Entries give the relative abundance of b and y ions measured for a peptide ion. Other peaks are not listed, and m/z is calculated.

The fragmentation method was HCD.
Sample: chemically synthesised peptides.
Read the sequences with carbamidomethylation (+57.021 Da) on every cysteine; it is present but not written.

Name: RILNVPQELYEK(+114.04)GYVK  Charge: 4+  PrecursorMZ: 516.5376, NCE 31
- 147.113[0.100] [y1+]
- 192.142[0.010] [b3++]
- 246.181[0.050] [y2+]
- 249.163[0.040] [b4++]
- 270.192[0.070] [b2+]
- 383.277[0.110] [b3+]
- 409.245[0.020] [y3+]
- 466.266[0.120] [y4+]
- 475.775[0.010] [b8++]
- 489.921[0.060] [y11+++]
- 497.319[1.000] [b4+]
- 500.759[0.040] [y7++]
- 557.301[0.010] [y8++]
- 596.388[0.260] [b5+]
- 685.851[0.030] [y10++]
- 708.404[0.080] [y5+]
- 734.378[0.590] [y11++]
- 837.446[0.080] [y6+]
- 1000.510[0.100] [y7+]
- 1113.594[0.060] [y8+]
- 1242.636[0.100] [y9+]
- 1370.695[0.010] [y10+]

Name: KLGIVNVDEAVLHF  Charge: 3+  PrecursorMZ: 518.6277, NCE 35
- 166.086[0.170] [y1+]
- 242.186[0.050] [b2+]
- 256.184[0.020] [b5++]
- 258.152[0.050] [y4++]
- 293.671[0.010] [y5++]
- 299.208[0.040] [b3+]
- 303.145[1.000] [y2+]
- 313.205[0.050] [b6++]
- 362.739[0.020] [b7++]
- 412.292[0.420] [b4+]
- 416.229[0.430] [y3+]
- 420.253[0.020] [b8++]
- 511.360[0.330] [b5+]
- 515.298[0.250] [y4+]
- 586.335[0.340] [y5+]
- 625.403[0.630] [b6+]
- 715.377[0.200] [y6+]
- 724.472[0.110] [b7+]
- 830.404[0.250] [y7+]
- 839.499[0.110] [b8+]
- 929.473[0.030] [y8+]
- 968.541[0.030] [b9+]
- 1039.578[0.020] [b10+]

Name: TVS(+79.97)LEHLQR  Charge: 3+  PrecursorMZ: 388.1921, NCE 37
- 175.119[0.650] [y1+]
- 201.123[0.120] [b2+]
- 277.164[0.550] [y4++]
- 303.178[0.590] [y2+]
- 341.685[0.050] [y5++]
- 416.262[1.000] [y3+]
- 553.320[0.880] [y4+]
- 682.363[0.380] [y5+]
- 795.447[0.040] [y6+]

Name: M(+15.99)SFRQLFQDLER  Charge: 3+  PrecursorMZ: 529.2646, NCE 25
- 175.119[0.080] [y1+]
- 235.075[0.090] [b2+]
- 266.640[0.020] [y4++]
- 269.626[0.020] [b4++]
- 304.162[0.080] [y2+]
- 330.669[0.100] [y5++]
- 333.655[0.240] [b5++]
- 382.143[0.020] [b3+]
- 390.197[0.290] [b6++]
- 404.203[0.130] [y6++]
- 417.246[0.220] [y3+]
- 460.745[0.010] [y7++]
- 463.731[0.120] [b7++]
- 527.761[0.080] [b8++]
- 532.273[0.710] [y4+]
- 538.244[0.020] [b4+]
- 585.274[0.060] [b9++]
- 602.825[0.120] [y9++]
- 660.331[1.000] [y5+]
- 666.303[0.220] [b5+]
- 676.359[0.340] [y10++]
- 719.875[0.310] [y11++]
- 779.387[0.390] [b6+]
- 807.400[0.380] [y6+]
- 920.484[0.020] [y7+]
- 926.455[0.130] [b7+]

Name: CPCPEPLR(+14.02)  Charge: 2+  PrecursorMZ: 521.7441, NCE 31
- 189.135[0.330] [y1+]
- 258.091[0.300] [b2+]
- 313.187[0.040] [y5++]
- 393.202[0.200] [y6++]
- 399.271[0.250] [y3+]
- 418.121[0.320] [b3+]
- 441.729[0.110] [y7++]
- 528.314[0.050] [y4+]
- 625.367[1.000] [y5+]
- 785.397[0.430] [y6+]
- 882.450[0.040] [y7+]

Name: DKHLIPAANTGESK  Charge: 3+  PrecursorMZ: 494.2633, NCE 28
- 147.113[0.100] [y1+]
- 234.145[0.070] [y2+]
- 244.129[0.010] [b2+]
- 247.640[0.010] [b4++]
- 304.182[0.070] [b5++]
- 318.153[0.020] [y6++]
- 352.708[0.020] [b6++]
- 381.188[0.030] [b3+]
- 388.227[0.070] [b7++]
- 420.209[0.070] [y4+]
- 423.745[0.060] [b8++]
- 437.717[0.570] [y9++]
- 480.767[0.050] [b9++]
- 494.272[1.000] [b4+]
- 521.257[0.140] [y5+]
- 607.356[0.270] [b5+]
- 635.299[0.190] [y6+]
- 706.337[0.160] [y7+]
- 775.446[0.030] [b7+]
- 777.374[0.080] [y8+]
- 846.483[0.040] [b8+]
- 874.427[0.200] [y9+]

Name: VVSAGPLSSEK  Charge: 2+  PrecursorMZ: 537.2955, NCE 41
- 147.113[0.900] [y1+]
- 199.144[0.670] [b2+]
- 276.155[0.150] [y2+]
- 286.176[0.110] [b3+]
- 330.682[0.050] [y6++]
- 363.187[0.500] [y3+]
- 450.219[0.930] [y4+]
- 563.304[0.120] [y5+]
- 660.356[0.450] [y6+]
- 717.378[0.760] [y7+]
- 788.415[0.270] [y8+]
- 875.447[1.000] [y9+]
- 974.515[0.090] [y10+]

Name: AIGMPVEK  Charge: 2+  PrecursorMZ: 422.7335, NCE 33
- 147.113[0.140] [y1+]
- 185.128[0.160] [b2+]
- 242.150[0.140] [b3+]
- 276.155[0.310] [y2+]
- 375.224[0.080] [y3+]
- 472.277[1.000] [y4+]
- 603.317[0.060] [y5+]
- 660.339[0.670] [y6+]
- 773.423[0.030] [y7+]

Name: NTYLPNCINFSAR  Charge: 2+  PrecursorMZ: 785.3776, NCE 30
- 175.119[0.040] [y1+]
- 216.098[0.160] [b2+]
- 333.188[0.020] [y3+]
- 379.161[0.230] [b3+]
- 480.257[0.030] [y4+]
- 492.245[0.030] [b4+]
- 539.759[0.160] [y9++]
- 594.299[0.040] [y5+]
- 596.301[0.040] [y10++]
- 677.832[0.130] [y11++]
- 707.383[0.030] [y6+]
- 728.356[0.060] [y12++]
- 867.414[0.050] [y7+]
- 981.457[0.050] [y8+]
- 1078.510[1.000] [y9+]
- 1191.594[0.130] [y10+]
- 1354.657[0.070] [y11+]

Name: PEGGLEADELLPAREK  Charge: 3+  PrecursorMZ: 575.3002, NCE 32
- 227.103[0.050] [b2+]
- 284.124[0.020] [b3+]
- 300.677[0.190] [y5++]
- 341.146[0.020] [b4+]
- 357.219[0.040] [y6++]
- 454.230[0.060] [b5+]
- 503.294[0.040] [y4+]
- 571.314[0.010] [y10++]
- 583.272[0.090] [b6+]
- 600.346[1.000] [y5+]
- 635.836[0.010] [y11++]
- 654.309[0.070] [b7+]
- 713.430[0.200] [y6+]
- 749.399[0.100] [y14++]
- 769.336[0.140] [b8+]
- 813.920[0.060] [y15++]
- 826.515[0.070] [y7+]
- 898.379[0.260] [b9+]
- 955.557[0.030] [y8+]
- 1011.463[0.100] [b10+]
- 1070.584[0.030] [y9+]
- 1141.621[0.020] [y10+]